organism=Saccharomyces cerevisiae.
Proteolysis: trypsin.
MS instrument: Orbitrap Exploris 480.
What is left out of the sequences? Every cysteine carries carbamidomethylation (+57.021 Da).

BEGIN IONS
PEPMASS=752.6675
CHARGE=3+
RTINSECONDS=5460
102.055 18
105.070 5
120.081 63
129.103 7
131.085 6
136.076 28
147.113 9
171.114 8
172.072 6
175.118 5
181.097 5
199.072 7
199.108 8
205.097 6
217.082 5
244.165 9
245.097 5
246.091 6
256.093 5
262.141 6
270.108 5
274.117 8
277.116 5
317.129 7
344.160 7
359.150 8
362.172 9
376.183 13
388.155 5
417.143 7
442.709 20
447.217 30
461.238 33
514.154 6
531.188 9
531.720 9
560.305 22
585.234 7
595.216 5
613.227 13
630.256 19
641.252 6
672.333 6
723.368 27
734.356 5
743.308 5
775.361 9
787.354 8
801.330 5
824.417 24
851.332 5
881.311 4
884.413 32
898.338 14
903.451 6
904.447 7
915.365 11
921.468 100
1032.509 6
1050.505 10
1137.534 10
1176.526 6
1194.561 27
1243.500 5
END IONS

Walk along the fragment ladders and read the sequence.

The precursor m/z of 752.6675 at charge 3+ translates to a neutral mass of 2254.981 Da.

The y series goes from the C-terminus, and its starting value is water plus a proton (19.018):
y1 147.113: +128.095 = K
y2 262.141: +115.028 = D
y3 376.183: +114.042 = N
y4 447.217: +71.034 = A
y5 560.305: +113.088 = L/I
y6 723.368: +163.063 = Y
y7 824.417: +101.049 = T
y8 921.468: +97.051 = P
y9 1050.505: +129.037 = E
y10 1137.534: +87.029 = S
y11 1194.561: +57.027 = G
Spacing between the final y ion and MH+: 1061.43 = a gap, not read here

Series: b; read from: N-terminus; start: a proton (1.007):
b(n) 270.108: +269.101 = a gap, not read here
b(n) 417.143: +147.035 = M(+15.99)
b(n) 531.188: +114.045 = N
b(n) 630.256: +99.068 = V
b(n) 801.330: +171.074 = a mass that would fit G + N
b(n) 915.365: +114.035 = N

Between the cleavages of b 915.365 and y 1194.561, by the precursor mass: 147.07 = F

Putting the steps together: <gap 269.101>M(+15.99)NV<gap 171.074>NFGSEPTYLANDK. This is not a full sequence. L stands for leucine or isoleucine, which have the same mass.

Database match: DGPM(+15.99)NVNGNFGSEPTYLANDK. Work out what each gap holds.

The gap of 269.101 is DGP, calculated 269.101.
The gap of 171.074 is NG, calculated 171.064.
Peptide mass: 2254.980 Da (calculated).

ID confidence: almost certain, 99%
Marked peaks: y8 921.468; imm. F 120.081; y8²⁺ 461.238; y4 447.217; imm. Y 136.076; y11 1194.561; y6 723.368; y7 824.417; y5 560.305; b6 630.256; imm. E 102.055; b9-NH3 898.338; y3 376.183; b6-NH3 613.227; b9 915.365; y9 1050.505; y10 1137.534; b5 531.188; internal-PTY 362.172; y1 147.113; internal-PT-CO 171.114; internal-PT 199.108; internal-PTY-H2O 344.160; b4 417.143; y8-NH3 904.447; y1-H2O 129.103; internal-SE-H2O 199.072; y9-H2O 1032.509; b5-NH3 514.154; y8-H2O 903.451; internal-NG 172.072; internal-FG 205.097; y2 262.141; internal-SE 217.082; b8 801.330; internal-PT-H2O 181.097; b3 270.108; internal-PM(+15.99) 245.097
Probable co-eluting peptide: NMAEEFEYDDEPDEQGNPK [z=3] - y2 244.165; b2 246.091; b3 317.129; y6 672.333; y7 787.354; y8 884.413; y11 1243.500